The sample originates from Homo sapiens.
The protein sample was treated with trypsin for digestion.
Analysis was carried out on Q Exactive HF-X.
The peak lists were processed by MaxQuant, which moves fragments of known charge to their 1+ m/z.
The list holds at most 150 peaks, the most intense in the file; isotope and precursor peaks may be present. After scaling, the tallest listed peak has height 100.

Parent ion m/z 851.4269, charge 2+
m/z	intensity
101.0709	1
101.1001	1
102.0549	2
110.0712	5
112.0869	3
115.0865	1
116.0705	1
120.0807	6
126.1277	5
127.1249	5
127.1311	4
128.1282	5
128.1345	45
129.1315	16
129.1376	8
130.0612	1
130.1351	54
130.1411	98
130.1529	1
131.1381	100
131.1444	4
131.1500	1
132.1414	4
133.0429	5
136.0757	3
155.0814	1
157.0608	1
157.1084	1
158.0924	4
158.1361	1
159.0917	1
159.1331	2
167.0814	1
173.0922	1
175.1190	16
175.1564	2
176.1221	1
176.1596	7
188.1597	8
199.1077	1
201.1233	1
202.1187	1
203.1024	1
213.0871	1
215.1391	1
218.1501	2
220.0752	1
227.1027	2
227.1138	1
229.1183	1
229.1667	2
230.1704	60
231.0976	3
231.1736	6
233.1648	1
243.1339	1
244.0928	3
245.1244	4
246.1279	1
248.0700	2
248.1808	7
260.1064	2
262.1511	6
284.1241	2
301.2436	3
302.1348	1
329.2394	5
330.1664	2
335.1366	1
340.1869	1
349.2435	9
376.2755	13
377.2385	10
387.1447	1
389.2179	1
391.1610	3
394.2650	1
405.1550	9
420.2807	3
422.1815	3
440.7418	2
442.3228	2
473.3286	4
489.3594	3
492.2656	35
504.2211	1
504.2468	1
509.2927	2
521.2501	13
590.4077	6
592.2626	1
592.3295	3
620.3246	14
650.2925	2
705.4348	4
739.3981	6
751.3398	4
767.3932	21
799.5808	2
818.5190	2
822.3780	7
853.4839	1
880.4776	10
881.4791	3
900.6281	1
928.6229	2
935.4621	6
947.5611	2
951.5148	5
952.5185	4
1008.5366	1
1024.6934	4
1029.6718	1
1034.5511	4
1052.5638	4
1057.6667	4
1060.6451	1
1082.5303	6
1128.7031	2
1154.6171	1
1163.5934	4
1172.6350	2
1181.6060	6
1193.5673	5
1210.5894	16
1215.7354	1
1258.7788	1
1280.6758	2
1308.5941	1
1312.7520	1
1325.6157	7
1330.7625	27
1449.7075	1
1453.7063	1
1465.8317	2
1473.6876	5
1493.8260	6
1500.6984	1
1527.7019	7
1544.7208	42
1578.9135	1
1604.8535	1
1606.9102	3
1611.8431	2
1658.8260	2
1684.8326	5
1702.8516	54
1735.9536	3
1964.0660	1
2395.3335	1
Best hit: [TMT6plex]-FDQFLATEVC[Carbamidomethyl]SR
Reliability: 0.99
Close rivals: none found
Elemental formula: C72[13C]4H117N18[15N]O23S | Precursor mass error: -0.1 ppm | Intensity explained: 69% | Bond coverage: 11 of 11 | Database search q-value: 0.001 | From protein: Gastric triacylglycerol lipase (LIPF, P07098) | Residues: 237-248 | Organism: Homo sapiens | Measured neutral mass: 1700.839 Da | Order not shown by the fragments: none
Explained peaks:
- 175.1190: y(1) +R
- 262.1511: y(2) +S
- 422.1815: y(3) +C[Carbamidomethyl]
- 521.2501: y(4) +V
- 650.2925: y(5) +E
- 751.3398: y(6) +T
- 822.3780: y(7) +A
- 935.4621: y(8) +L
- 1082.5303: y(9) +F
- 1210.5894: y(10) +Q
- 1325.6157: y(11) +D
- 377.2385: b(1) +[TMT6plex]-F
- 492.2656: b(2) +D
- 620.3246: b(3) +Q
- 767.3932: b(4) +F
- 880.4776: b(5) +L
- 951.5148: b(6) +A
- 1052.5638: b(7) +T
- 1181.6060: b(8) +E
- 1280.6758: b(9) +V
- 157.1084: y(1)-H2O
- 158.0924: y(1)-NH3
- 245.1244: y(2)-NH3
- 405.1550: y(3)-NH3
- 504.2211: y(4)-NH3
- 1193.5673: y(10)-NH3
- 1308.5941: y(11)-NH3
- 1034.5511: b(7)-H2O
- 1163.5934: b(8)-H2O
- 349.2435: a(1)
- 592.3295: a(3)
- 739.3981: a(4)
- 284.1241: ATE-H2O internal
- 302.1348: ATE internal
- 330.1664: TEV internal
- 389.2179: QFL internal
- 391.1610: DQF internal
- 504.2468: DQFL internal
- 101.0709: immonium Q
- 102.0549: immonium E
- 112.0869: immonium R-NH3
- 120.0807: immonium F
- 133.0429: immonium C(cam)
- 230.1704: cleaved tag
- 126.1277: tag reporter
- 127.1249: tag reporter
- 127.1311: tag reporter
- 128.1282: tag reporter
- 128.1345: tag reporter
- 129.1315: tag reporter
- 129.1376: tag reporter
- 130.1351: tag reporter
- 130.1411: tag reporter
- 131.1381: tag reporter
- 131.1444: tag reporter
- 131.1500: tag reporter
- 132.1414: tag reporter isotope
- 176.1221: y(1) isotope
- 231.1736: cleaved tag isotope
- 246.1279: y(2)-NH3 isotope
- 881.4791: b(5) isotope
- 952.5185: b(6) isotope